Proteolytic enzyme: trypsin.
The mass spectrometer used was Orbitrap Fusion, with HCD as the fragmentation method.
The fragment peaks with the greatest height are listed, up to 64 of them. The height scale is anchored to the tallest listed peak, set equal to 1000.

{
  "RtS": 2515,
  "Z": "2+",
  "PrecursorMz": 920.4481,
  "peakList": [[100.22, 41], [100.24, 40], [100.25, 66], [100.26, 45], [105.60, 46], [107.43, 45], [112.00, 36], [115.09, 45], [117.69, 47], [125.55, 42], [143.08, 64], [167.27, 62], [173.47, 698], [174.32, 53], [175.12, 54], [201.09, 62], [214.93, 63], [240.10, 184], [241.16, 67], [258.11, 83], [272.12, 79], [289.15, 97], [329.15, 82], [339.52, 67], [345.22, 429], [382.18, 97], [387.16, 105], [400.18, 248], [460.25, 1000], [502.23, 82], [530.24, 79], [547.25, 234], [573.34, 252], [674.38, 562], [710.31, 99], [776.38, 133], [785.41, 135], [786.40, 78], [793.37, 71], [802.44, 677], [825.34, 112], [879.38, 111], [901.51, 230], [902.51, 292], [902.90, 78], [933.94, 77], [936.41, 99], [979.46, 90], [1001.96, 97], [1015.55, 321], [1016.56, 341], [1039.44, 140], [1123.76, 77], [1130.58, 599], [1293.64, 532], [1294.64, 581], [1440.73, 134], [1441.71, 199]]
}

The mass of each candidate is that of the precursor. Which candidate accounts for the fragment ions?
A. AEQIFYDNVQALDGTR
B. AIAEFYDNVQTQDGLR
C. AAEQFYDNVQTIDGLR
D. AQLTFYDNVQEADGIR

Result: C, AAEQFYDNVQTIDGLR. How many b and y ions does each candidate match? 3 for A, 3 for B, 16 for C and 3 for D.

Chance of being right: 0.99
Fragment assignments: 460.25 is y4 | 802.44 is y7 | 1130.58 is y10 | 1294.64 is y11 isotope | 674.38 is y6 | 1293.64 is y11 | 345.22 is y3 | 1016.56 is y9 isotope | 1015.55 is y9 | 573.34 is y5 | 400.18 is b4 | 547.25 is b5 | 901.51 is y8 | 240.10 is int(EQ-18) | 785.41 is y7-17 | 776.38 is y13-17^2 | 825.34 is b7 | 710.31 is b6 | 382.18 is b4-18 | 258.11 is int(EQ) | 329.15 is int(AEQ) | 272.12 is b3 | 143.08 is b2 | 201.09 is int(AE) | 175.12 is y1 | 115.09 is a2